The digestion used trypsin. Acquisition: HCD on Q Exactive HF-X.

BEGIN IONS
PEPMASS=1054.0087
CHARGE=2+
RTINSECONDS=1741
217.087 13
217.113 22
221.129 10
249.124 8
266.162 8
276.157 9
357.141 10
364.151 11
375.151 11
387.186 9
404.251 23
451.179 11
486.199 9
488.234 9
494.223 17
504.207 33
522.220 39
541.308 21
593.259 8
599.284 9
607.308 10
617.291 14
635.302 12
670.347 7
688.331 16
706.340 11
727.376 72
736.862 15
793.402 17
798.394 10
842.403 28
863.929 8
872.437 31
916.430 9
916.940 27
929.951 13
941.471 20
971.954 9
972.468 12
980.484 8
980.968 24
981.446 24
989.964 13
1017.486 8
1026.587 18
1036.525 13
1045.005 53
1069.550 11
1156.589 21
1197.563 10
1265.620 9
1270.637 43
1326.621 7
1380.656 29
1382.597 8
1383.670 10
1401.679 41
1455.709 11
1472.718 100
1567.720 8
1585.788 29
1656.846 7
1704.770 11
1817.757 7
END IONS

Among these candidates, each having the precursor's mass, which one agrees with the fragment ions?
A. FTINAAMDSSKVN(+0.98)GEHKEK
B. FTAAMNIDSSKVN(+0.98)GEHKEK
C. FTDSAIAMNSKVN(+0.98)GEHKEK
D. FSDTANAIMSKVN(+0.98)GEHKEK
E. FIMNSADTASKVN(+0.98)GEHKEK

C - FTDSAIAMNSKVN(+0.98)GEHKEK.

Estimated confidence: high, 99%
Peak identities: 276.157 (y2+) | 404.251 (y3+) | 541.308 (y4+) | 670.347 (y5+) | 727.376 (y6+) | 842.403 (y7+) | 941.471 (y8+) | 1069.550 (y9+) | 1156.589 (y10+) | 1270.637 (y11+) | 1401.679 (y12+) | 1472.718 (y13+) | 736.862 (y13++) | 1585.788 (y14+) | 793.402 (y14++) | 1656.846 (y15+) | 872.437 (y16++) | 929.951 (y17++) | 980.484 (y18++) | 249.124 (b2+) | 364.151 (b3+) | 451.179 (b4+) | 522.220 (b5+) | 635.302 (b6+) | 706.340 (b7+) | 1265.620 (b12+) | 1380.656 (b13+) | 916.430 (b17++) | 980.968 (b18++) | 1383.670 (y12-H2O+) | 1455.709 (y13-NH3+) | 863.929 (y16-NH3++) | 504.207 (b5-H2O+) | 617.291 (b6-H2O+) | 688.331 (b7-H2O+) | 971.954 (b18-H2O++) | 221.129 (a2+) | 494.223 (a5+) | 607.308 (a6+) | 1045.005 (parent-H2O++) | 266.162 (int HK) | 375.151 (int TDSA) | 387.186 (int DSAI)